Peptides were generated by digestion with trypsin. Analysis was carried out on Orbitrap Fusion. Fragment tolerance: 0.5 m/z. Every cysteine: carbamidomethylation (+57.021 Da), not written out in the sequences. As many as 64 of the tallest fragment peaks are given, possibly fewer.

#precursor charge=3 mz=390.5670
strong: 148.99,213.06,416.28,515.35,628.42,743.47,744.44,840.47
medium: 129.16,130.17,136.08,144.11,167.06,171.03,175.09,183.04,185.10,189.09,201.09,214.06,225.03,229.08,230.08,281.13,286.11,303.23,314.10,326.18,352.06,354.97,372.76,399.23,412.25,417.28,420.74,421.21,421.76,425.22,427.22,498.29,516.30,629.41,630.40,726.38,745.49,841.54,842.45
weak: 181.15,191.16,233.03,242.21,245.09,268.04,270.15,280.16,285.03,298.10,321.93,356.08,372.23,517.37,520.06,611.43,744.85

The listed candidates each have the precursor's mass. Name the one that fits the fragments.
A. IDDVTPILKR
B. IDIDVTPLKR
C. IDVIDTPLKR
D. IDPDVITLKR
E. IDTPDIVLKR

The answer is E.

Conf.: firm
Fragment ions: y6 at 743.47; y4 at 515.35; y5 at 628.42; y3 at 416.28; y7 at 840.47; y1 at 175.09; y5 isotope at 629.41; y7++ at 420.74; y3 isotope at 417.28; a2 at 201.09; y2 at 303.23; b2 at 229.08; b4 at 427.22; y5-NH3 at 611.43; y6++ at 372.23